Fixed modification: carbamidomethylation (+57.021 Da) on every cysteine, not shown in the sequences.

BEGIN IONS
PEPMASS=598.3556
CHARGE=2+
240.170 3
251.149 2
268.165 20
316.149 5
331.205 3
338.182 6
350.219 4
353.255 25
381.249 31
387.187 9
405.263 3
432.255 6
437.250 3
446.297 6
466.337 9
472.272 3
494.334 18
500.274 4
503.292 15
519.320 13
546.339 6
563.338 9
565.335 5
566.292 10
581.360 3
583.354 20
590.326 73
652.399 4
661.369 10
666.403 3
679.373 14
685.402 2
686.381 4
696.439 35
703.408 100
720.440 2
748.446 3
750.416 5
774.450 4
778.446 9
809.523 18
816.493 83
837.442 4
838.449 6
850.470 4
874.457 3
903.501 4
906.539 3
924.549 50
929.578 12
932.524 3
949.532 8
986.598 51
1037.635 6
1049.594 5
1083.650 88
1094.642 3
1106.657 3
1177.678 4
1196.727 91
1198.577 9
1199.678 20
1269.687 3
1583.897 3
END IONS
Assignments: 387.187 -> b4 | 405.263 -> y7^2 | 446.297 -> y4 | 472.272 -> a5 | 500.274 -> b5 | 519.320 -> y9^2 | 583.354 -> y5 | 696.439 -> y6 | 750.416 -> b7 | 809.523 -> y7 | 837.442 -> b8 | 906.539 -> y8-18 | 924.549 -> y8 | 932.524 -> b9-18 | 1037.635 -> y9 | 1049.594 -> b10 | 1106.657 -> y10-18
Proposed peptide: ASIDILHSIVK (very high)
Chemical formula: C54H94N14O16 | Intensity explained: 19% | Cleavages seen: 8 of 10 | Protein: 26S proteasome non-ATPase regulatory subunit 11 (Psmd11, Q8BG32) | Position in protein: 22-32 | Taxon: Mus musculus | Order not fixed by the main ion series: A1-S2, I9-V10

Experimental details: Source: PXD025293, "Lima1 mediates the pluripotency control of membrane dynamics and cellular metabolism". The analysed material came from Mus musculus. Recorded for this sample: treatment: proximity-dependent biotinylation of Lima1 interactors; extract: anti-biotin antibody enrichment of biotinylated peptides. Enzyme used for proteolysis: trypsin. The mass spectrometer was timsTOF Pro. Multiply charged fragments may be listed at their singly charged m/z, since the data were charge-deconvoluted.